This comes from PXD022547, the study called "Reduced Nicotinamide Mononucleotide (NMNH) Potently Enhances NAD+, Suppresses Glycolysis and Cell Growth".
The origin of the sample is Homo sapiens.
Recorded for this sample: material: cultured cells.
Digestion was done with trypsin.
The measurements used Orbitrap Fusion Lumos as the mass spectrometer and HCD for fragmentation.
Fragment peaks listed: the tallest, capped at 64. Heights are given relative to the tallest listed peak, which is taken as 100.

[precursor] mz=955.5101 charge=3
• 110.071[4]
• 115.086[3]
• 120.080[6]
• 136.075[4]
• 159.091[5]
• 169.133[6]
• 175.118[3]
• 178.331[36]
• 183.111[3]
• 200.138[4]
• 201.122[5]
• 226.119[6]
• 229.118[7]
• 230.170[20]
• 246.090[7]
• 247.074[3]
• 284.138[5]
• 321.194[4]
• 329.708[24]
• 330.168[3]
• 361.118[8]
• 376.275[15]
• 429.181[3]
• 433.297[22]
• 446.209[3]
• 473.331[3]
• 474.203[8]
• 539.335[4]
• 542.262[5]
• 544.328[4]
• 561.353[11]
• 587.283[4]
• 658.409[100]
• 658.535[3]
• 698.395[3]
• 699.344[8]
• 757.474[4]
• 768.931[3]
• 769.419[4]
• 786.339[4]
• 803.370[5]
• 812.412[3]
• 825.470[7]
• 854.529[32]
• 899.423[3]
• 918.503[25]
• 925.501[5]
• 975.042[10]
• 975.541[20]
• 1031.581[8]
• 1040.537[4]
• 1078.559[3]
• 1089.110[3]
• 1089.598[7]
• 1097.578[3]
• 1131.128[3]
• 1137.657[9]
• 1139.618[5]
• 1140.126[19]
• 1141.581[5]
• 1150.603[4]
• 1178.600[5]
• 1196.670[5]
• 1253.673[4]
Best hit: IDMNLTDLLGELQRDPWPVPQGK(tmt) - confident, 99%
Mods: a TMT 6/10/11-plex tag on K23 | Molecular formula: C125[13C]4H207N32[15N]O38S | Share of listed intensity explained: 70% | Bond coverage: 16 of 22 | Organism: Homo sapiens | Precursor neutral mass: 2863.508 Da | Order taken from the database: I1-D2, M3-N4, G10-E11, Q13-D15, P16-W17
Identified fragments:
159.091: immonium W
201.122: a2
226.119: internal PQ
229.118: b2
230.170: cleaved tag
246.090: internal MN
247.074: internal DM
284.138: internal PW
321.194: y4-NH3^2
329.708: y4^2
330.168: internal LTD
361.118: internal DMN
376.275: y1
433.297: y2
446.209: a4
474.203: b4
544.328: y3-NH3
561.353: y3
587.283: b5
658.409: y4
757.474: y5
768.931: y11^2
786.339: b7-NH3
803.370: b7
825.470: y12^2
854.529: y6
899.423: b8-NH3
918.503: y14^2
975.042: y15^2
975.541: y15^2 isotope
1031.581: y16^2
1089.110: y17^2
1137.657: y8
1139.618: y18^2